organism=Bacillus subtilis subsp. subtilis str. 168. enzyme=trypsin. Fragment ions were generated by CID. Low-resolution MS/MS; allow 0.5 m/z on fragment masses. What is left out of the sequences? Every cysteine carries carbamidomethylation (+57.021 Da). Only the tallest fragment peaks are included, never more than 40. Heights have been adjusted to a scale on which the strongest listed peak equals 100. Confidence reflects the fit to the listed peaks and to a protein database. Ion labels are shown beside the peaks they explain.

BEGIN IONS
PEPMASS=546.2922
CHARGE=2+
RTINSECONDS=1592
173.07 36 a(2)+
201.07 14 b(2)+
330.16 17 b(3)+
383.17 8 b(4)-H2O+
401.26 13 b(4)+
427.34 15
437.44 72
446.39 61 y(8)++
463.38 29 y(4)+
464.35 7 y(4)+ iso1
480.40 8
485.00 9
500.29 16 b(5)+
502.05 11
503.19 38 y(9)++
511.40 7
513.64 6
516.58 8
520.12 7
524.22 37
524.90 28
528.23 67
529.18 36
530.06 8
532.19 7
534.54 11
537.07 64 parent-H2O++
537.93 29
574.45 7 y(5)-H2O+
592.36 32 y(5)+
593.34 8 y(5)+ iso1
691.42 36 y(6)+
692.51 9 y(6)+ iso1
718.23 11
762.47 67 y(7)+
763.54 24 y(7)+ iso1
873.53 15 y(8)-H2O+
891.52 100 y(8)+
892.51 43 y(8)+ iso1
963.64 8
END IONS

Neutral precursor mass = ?
By the relation M = (m/z − 1.00728) × 2, M is 1090.570 Da.

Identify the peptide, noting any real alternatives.
SIEAVEGMKK
Confidence: firm, 99%

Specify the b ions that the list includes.
b2, b3, b4 and b5.

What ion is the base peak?
m/z 891.52 is identified as y(8)+, representing the last 8 residues (EAVEGMKK), charge 1+.

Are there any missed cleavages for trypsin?
Number missed: 1, directly after K9.

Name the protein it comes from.
C4-dicarboxylate transport protein (dctA, P96603), residues 407 to 416.